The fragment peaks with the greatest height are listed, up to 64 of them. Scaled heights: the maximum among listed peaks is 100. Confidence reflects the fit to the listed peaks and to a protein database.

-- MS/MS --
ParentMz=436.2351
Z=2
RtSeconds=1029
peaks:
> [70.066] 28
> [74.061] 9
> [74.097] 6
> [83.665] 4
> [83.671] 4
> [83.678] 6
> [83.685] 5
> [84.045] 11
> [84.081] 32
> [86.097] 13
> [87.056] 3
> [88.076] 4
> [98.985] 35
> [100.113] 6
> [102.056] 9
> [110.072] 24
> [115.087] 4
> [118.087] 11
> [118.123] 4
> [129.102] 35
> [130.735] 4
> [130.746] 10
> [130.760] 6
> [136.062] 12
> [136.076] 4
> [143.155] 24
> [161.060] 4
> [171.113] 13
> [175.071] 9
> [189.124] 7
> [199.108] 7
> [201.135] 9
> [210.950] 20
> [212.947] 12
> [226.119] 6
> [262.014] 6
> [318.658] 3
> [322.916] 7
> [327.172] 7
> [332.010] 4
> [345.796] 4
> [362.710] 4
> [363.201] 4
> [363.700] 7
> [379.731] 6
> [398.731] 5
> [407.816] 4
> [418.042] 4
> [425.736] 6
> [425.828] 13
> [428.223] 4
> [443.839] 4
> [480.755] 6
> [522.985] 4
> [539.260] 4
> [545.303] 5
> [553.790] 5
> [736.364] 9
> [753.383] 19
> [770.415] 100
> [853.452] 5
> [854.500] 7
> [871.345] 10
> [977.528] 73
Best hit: TPQNKNAV
Reliability: 90%
Could also be: TPQVGDRV (5%)
The evidence is split between these peptides.
Mods: none; Chemical formula: C36H62N12O13; Stretches of unproven order: N4-N6
Labelled peaks (first sequence): 70.066 [imm P]; 74.061 [a1]; 84.045 [imm Q-NH3]; 84.081 [imm K-NH3]; 87.056 [imm N]; 118.087 [y1]; 171.113 [a2]; 189.124 [y2]; 199.108 [b2]; 428.223 [internal-NKNA]; 545.303 [y5]; 753.383 [y7-NH3]; 770.415 [y7]

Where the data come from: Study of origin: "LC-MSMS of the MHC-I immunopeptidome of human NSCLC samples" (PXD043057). The sample was taken from Homo sapiens. Sample conditions: material: lung tumor tissue; clinical group: non-small cell lung carcinoma; extract: MHC class I immunoprecipitation (W6/32), eluted peptides. The peptides were analyzed without enzymatic digestion. The peptides were measured on orbitrap.